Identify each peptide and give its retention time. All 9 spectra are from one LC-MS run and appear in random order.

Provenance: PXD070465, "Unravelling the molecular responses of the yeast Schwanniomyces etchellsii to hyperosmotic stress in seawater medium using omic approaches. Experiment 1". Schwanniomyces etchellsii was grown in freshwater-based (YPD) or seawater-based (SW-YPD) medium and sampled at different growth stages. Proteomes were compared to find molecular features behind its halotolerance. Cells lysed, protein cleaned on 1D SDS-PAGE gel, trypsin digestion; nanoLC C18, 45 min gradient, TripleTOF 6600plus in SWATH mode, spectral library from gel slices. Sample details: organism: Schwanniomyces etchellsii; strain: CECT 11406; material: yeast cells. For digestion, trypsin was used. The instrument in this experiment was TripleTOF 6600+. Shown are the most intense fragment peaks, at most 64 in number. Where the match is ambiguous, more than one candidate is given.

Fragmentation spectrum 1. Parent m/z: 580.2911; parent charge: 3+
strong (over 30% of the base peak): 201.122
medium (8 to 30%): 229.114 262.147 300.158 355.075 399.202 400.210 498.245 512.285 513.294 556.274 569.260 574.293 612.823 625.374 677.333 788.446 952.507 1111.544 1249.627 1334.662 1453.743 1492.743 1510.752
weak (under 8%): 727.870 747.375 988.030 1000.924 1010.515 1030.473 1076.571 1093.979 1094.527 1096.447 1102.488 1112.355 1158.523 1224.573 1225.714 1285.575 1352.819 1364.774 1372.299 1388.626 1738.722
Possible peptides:
1. DLGTQLC(cam)YYLIHSR - firm, 99%
Explained peaks: 201.122: a2+ | 1510.752: y12+ | 1111.544: y8+ | 625.374: y5+ | 788.446: y6+ | 262.147: y2+ | 574.293: p-H2O+++ | 612.823: y9++ | 512.285: y4+ | 556.274: y8++ | 1334.662: y10-H2O+ | 1453.743: y11+ | 1492.743: y12-H2O+ | 1094.527: y8-NH3+ | 747.375: y12-NH3++
Eluted at 32.6 min

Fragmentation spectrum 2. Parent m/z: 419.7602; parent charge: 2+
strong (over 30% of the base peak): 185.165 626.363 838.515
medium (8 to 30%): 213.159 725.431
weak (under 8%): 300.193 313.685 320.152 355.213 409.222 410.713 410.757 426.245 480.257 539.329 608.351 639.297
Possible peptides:
1. IVSIAHAK - firm, 99%
Explained peaks: 626.363: y6+ | 838.515: p+ | 185.165: a2+ | 213.159: b2+ | 725.431: y7+ | 426.245: y4+ | 608.351: y6-H2O+ | 410.757: p-H2O++ | 539.329: y5+ | 355.213: y3+ | 300.193: b3+ | 409.222: y4-NH3+ | 313.685: y6++
Eluted at 6.0 min

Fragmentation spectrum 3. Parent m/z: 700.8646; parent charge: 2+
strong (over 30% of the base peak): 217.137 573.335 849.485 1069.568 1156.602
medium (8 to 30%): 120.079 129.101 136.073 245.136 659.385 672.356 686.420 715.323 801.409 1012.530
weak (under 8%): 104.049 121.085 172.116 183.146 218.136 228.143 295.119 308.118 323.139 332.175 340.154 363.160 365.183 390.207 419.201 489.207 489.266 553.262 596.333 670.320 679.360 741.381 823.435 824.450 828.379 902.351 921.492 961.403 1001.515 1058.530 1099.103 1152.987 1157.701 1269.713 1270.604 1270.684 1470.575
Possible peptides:
1. MISGYYLGEVLR - firm, 99%
Explained peaks: 1156.602: y10+ | 217.137: a2+ | 573.335: y5+ | 849.485: y7+ | 1069.568: y9+ | 245.136: b2+ | 686.420: y6+
Eluted at 29.4 min

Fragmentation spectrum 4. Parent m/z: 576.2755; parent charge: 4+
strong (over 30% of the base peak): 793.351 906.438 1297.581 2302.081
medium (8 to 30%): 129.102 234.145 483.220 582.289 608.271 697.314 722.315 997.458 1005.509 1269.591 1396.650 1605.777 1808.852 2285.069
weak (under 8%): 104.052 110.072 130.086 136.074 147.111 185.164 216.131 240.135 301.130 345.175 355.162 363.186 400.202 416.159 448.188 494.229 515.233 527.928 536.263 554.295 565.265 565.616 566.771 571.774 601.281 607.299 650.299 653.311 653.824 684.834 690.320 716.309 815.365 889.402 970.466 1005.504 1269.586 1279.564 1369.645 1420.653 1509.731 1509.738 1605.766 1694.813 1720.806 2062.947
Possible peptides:
1. (pyro)-QKDQVDGKDYHVLANNMESK - firm, 99%
Explained peaks: 2302.081: p+ | 1297.581: b11+ | 906.438: y8+ | 793.351: y7+ | 1396.650: b12+ | 722.315: y6+ | 697.314: b6+ | 234.145: y2+ | 129.102: y1-H2O+ | 1808.852: b16+ | 997.458: b9+ | 483.220: b4+ | 608.271: y5+ | 582.289: b5+ | 494.229: y4+ | 1720.806: y15+ | 240.135: b2+ | 355.162: b3+ | 363.186: y3+ | 1269.586: a11+ | 147.111: y1+ | 1605.766: y14+ | 1279.564: b11-H2O+ | 1509.731: b13+ | 110.072: immonium H | 2062.947: y18+ | 104.052: immonium M | 301.130: int. YH | 653.311: y11++ | 889.402: y8-NH3+ | 1420.653: y12+ | 345.175: y3-H2O+ | 216.131: y2-H2O+ | 1694.813: b15+ | 565.265: b5-NH3+ | 136.074: immonium Y | 607.299: y16+++ | 554.295: a5+ | 690.320: b18+++ | 565.616: b15+++ | 1005.504: y9+ | 130.086: y1-NH3+ | 416.159: int. DYH
Eluted at 14.5 min

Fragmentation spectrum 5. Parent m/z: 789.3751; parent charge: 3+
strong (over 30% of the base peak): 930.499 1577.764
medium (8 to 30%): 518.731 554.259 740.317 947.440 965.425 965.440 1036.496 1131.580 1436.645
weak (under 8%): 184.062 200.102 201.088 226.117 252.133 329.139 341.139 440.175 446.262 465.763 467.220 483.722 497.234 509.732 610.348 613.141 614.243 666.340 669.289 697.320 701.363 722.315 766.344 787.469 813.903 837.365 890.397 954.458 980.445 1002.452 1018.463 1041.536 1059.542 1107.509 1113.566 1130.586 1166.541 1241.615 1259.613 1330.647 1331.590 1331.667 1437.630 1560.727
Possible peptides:
1. QAEAGPDAPAGAAEAEPASQTVAEK - firm, 99%
Explained peaks: 930.499: y9+ | 740.317: b8+ | 965.425: b11+ | 554.259: b6+ | 947.440: b11-H2O+ | 1436.645: b16+ | 1059.542: y10+ | 201.088: int. AE | 440.175: b5-NH3+ | 446.262: y4+ | 813.903: y17++ | 1107.509: b13+ | 1330.647: y13+ | 200.102: b2+ | 329.139: b3+ | 497.234: int. PAGAAE | 669.289: b7+ | 722.315: b8-H2O+ | 837.365: b9+ | 890.397: b10-H2O+ | 1018.463: b12-H2O+ | 1041.536: y10-H2O+ | 1130.586: y11+ | 1241.615: y12-H2O+ | 1259.613: y12+
Eluted at 12.4 min

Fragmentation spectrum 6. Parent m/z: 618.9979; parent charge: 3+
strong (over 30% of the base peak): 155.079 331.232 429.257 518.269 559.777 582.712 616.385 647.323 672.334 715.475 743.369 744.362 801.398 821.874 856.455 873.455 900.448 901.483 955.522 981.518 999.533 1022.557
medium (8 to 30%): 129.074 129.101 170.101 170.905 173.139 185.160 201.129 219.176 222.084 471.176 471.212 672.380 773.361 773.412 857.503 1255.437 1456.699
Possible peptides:
1. GPMFITPGVVIANYFTK - firm, 99%
Explained peaks: 999.533: b10+ | 743.369: y6+ | 856.455: y7+ | 801.398: b8+ | 955.522: y8+ | 981.518: b10-H2O+ | 155.079: b2+ | 647.323: b6+ | 672.334: y5+ | 744.362: b7+ | 900.448: b9+ | 129.101: y1-H2O+
Eluted at 40.0 min

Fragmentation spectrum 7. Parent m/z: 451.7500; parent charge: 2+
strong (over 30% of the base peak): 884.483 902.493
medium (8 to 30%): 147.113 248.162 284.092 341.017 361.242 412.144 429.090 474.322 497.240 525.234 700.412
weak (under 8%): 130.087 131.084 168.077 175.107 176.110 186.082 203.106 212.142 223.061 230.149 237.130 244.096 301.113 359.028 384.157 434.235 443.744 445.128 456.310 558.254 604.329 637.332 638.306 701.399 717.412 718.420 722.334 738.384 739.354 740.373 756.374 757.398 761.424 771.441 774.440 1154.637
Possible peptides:
1. QGDQLLTK - firm, 99%
Explained peaks: 902.493: p+ | 361.242: y3+ | 248.162: y2+ | 412.144: b4-NH3+ | 147.113: y1+ | 525.234: b5-NH3+ | 284.092: b3-NH3+ | 474.322: y4+ | 638.306: b6-NH3+ | 301.113: b3+ | 230.149: y2-H2O+ | 130.087: y1-NH3+ | 456.310: y4-H2O+ | 637.332: b6-H2O+ | 756.374: b7+ | 717.412: y6+ | 739.354: b7-NH3+ | 774.440: y7+ | 168.077: b2-H2O+ | 738.384: b7-H2O+ | 757.398: y7-NH3+
Eluted at 8.5 min

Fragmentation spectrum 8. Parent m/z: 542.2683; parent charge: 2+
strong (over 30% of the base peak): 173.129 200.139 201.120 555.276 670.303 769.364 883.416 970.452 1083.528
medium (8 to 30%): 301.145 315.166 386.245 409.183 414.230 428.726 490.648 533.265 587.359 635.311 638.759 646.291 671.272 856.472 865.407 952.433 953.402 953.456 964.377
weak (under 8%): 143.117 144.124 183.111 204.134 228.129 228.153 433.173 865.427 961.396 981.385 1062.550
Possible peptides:
1. ISNVDFSSSK - firm, 99%
Explained peaks: 970.452: y9+ | 883.416: y8+ | 670.303: y6+ | 1083.528: p+ | 201.120: b2+ | 555.276: y5+ | 173.129: a2+ | 769.364: y7+ | 315.166: b3+ | 953.402: y9-NH3+ | 414.230: b4+ | 533.265: p-H2O++ | 865.407: y8-H2O+ | 952.433: y9-H2O+ | 183.111: b2-H2O+
Eluted at 11.3 min

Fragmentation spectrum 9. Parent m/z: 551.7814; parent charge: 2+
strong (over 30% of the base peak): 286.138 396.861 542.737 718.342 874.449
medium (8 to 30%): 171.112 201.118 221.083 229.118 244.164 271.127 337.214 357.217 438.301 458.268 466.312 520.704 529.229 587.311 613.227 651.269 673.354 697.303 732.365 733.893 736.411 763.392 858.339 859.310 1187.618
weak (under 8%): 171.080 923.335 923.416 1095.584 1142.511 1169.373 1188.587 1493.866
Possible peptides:
1. VEGVMEPVSR - firm, 99%
Explained peaks: 874.449: y8+ | 718.342: y6+ | 286.138: b3+ | 229.118: b2+ | 458.268: y4+ | 587.311: y5+
Eluted at 12.3 min